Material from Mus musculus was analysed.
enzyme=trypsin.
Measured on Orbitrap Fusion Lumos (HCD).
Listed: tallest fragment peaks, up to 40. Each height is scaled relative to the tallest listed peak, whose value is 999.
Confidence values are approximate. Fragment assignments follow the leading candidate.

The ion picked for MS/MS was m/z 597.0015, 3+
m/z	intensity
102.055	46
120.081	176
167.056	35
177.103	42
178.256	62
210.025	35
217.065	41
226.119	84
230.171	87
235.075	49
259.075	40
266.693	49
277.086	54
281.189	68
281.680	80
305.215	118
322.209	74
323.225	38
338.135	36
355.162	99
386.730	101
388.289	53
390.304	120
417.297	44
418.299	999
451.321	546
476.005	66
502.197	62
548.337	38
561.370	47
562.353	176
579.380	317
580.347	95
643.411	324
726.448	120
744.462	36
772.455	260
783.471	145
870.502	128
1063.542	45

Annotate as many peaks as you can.
- b1, 418.299
- y1, 451.321
- b3, 643.411
- y2, 579.380
- b4, 772.455
- Imm-F, 120.081
- y2-NH3, 562.353
- y4, 783.471
- y5, 870.502
- a1, 390.304
- y3, 726.448
- whole tag, 305.215
- int. PQE, 355.162
- int. PQ, 226.119
- y2-NH3++, 281.680
- int. PQEM[+15.9949], 502.197
- int. EM[+15.9949], 277.086
- int. M[+15.9949]S, 235.075
- y2-H2O, 561.370
- Imm-E, 102.055
- b7, 1063.542
- int. M[+15.9949]S-H2O, 217.065
- int. EM[+15.9949]-H2O, 259.075
- a4, 744.462

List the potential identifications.
1) [+304.2071]-LPQEM[+15.9949]SGFQK[+304.2071]: confident, 99%

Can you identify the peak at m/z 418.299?
The identity of the m/z 418.299 peak is b1: the first residue (L), charge 1+.

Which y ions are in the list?
y1, y2, y3, y4 and y5.

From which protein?
Complement component receptor 1-like protein (Cr1l, Q64735), residues 344 to 353.

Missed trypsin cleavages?
Missed sites: 0.